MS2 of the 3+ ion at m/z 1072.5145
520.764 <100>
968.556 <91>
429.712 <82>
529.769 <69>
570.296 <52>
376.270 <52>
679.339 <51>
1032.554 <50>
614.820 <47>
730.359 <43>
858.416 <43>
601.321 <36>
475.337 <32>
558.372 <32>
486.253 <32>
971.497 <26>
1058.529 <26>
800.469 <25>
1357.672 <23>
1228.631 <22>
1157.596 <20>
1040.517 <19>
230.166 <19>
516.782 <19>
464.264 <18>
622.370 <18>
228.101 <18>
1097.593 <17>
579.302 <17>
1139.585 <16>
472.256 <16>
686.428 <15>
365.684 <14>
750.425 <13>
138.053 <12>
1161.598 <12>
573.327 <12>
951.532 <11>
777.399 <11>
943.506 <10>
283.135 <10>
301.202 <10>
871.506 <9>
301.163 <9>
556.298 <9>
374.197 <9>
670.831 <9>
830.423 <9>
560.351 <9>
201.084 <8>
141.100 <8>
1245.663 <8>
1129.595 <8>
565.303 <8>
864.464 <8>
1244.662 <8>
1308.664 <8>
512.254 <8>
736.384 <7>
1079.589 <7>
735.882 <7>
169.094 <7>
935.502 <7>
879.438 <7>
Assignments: 376.270 -> y(1); 475.337 -> y(2); 301.202 -> b(1); 464.264 -> b(2); 601.321 -> b(3); 301.163 -> b(3)^2+; 730.359 -> b(4); 365.684 -> b(4)^2+; 858.416 -> b(5); 429.712 -> b(5)^2+; 971.497 -> b(6); 486.253 -> b(6)^2+; 1058.529 -> b(7); 529.769 -> b(7)^2+; 1157.596 -> b(8); 579.302 -> b(8)^2+; 1228.631 -> b(9); 614.820 -> b(9)^2+; 1357.672 -> b(10); 679.339 -> b(10)^2+; 735.882 -> b(11)^2+; 1040.517 -> b(7)-H2O; 520.764 -> b(7)-H2O^2+; 1139.585 -> b(8)-H2O; 570.296 -> b(8)-H2O^2+; 670.831 -> b(10)-NH3^2+; 777.399 -> b(12)-H2O^2+; 573.327 -> a(3); 830.423 -> a(5); 943.506 -> a(6); 1129.595 -> a(8); 201.084 -> internal AE; 230.166 -> cleaved tag; 736.384 -> b(11)^2+ M+1
Sequence: [+229.1629]-AYHEQLSVAEITSSC[+57.0215]FEPN[+0.9840]SQMVK[+229.1629] isolated at M+1, probability 50%; alternatively [+229.1629]-AYHEQLSVAEITSSC[+57.0215]FEPNSQ[+0.9840]MVK[+229.1629] isolated at M+1, probability 30%
Protein: Tubulin alpha-8 chain (Tuba8, Q9JJZ2)
Organism: Mus musculus
Observed mass: 3214.522 Da (M+1 peak)

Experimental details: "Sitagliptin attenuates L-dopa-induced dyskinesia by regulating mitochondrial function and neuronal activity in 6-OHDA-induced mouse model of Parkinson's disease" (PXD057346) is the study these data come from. Sample organism: Mus musculus. Sample details: run type: fraction series; material: striatum; mixed conditions: vehicle + L-dopa and sitagliptin + L-dopa; fraction: fraction 03. Proteolysis: trypsin. Run on Orbitrap Exploris 240, fragmented with HCD.